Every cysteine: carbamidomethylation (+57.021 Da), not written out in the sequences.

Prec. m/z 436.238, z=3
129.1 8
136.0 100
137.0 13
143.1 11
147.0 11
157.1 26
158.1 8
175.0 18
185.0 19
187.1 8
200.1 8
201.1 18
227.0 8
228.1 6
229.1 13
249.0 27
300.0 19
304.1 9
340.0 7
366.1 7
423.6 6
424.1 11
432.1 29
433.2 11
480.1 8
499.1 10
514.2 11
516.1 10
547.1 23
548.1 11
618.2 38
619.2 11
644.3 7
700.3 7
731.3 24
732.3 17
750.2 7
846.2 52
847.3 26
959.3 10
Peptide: YLALDLADKER
Probability: 0.99
Could also be: nothing close
Elemental formula: C58H95N15O19
Theoretical neutral mass: 1305.6929 Da
Bonds covered: 9 of 10
Species: Trichodesmium erythraeum
Order taken from the database: Y1-L2
Explained peaks: 136.0 is imm. Y; 157.1 is y1-H2O; 175.0 is y1; 249.0 is a2; 304.1 is y2; 366.1 is y6 2+; 424.1 is y7 2+; 432.1 is y3; 480.1 is y8 2+; 516.1 is y9 2+; 547.1 is y4; 618.2 is y5; 619.2 is y5 isotope; 731.3 is y6; 846.2 is y7; 847.3 is y7 isotope; 959.3 is y8

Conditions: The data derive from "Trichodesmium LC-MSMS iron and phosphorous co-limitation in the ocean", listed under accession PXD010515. In terms of species, the sample is from Trichodesmium erythraeum IMS101. Sample conditions: strain: IMS101. Peptides were generated by digestion with trypsin. Instrument used: Orbitrap Fusion. Low-resolution MS/MS; allow 0.5 m/z on fragment masses.